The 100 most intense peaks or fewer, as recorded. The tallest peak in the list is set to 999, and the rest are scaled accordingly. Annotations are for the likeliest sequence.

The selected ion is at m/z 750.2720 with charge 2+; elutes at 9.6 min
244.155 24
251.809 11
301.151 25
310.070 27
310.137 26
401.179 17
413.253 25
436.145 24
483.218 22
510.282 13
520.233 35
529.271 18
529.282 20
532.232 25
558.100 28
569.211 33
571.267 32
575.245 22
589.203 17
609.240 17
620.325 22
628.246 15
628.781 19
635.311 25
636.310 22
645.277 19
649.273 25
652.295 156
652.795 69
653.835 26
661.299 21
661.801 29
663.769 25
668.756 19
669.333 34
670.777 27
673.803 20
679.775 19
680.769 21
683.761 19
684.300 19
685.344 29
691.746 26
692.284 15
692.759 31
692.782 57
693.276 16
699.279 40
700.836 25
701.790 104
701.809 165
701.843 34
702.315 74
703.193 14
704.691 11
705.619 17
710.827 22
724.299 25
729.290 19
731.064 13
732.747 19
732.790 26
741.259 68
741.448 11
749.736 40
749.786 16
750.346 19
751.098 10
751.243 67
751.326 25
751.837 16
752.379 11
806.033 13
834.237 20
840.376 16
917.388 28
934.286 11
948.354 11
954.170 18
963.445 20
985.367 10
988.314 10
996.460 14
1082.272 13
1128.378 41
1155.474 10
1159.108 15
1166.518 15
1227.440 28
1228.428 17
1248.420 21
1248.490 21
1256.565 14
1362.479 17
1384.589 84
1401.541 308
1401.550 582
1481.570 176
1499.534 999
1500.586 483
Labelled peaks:
520.233 b5
529.271 y5-H3PO4
609.240 y5-H2O
741.259 parent-H2O++
988.314 b9
1128.378 b11-H3PO4
1227.440 b12-H3PO4
1248.420 y11
1362.479 y12
1499.534 parent
Proposed peptide: HNGPNDAS[Phospho]DGT[Phospho]VR
Confidence in the match: fairly confident
Modified residues: phosphorylation on S8 and phosphorylation on T11
Chemical formula: C52H84N20O28P2
Calculated mass: 1498.5239 Da
Share of listed intensity explained: 24%
Order not fixed by the main ion series: G3-N5, D6-D9, G10-R13

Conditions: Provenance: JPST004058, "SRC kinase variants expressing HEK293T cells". Taxonomy: Homo sapiens. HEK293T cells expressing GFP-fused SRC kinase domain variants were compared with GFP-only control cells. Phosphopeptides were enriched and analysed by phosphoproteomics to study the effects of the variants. The sample: strain: HEK293T; material: cell lysate; extract: TiO2 phosphopeptide enrichment. Proteins were subjected to digestion with trypsin.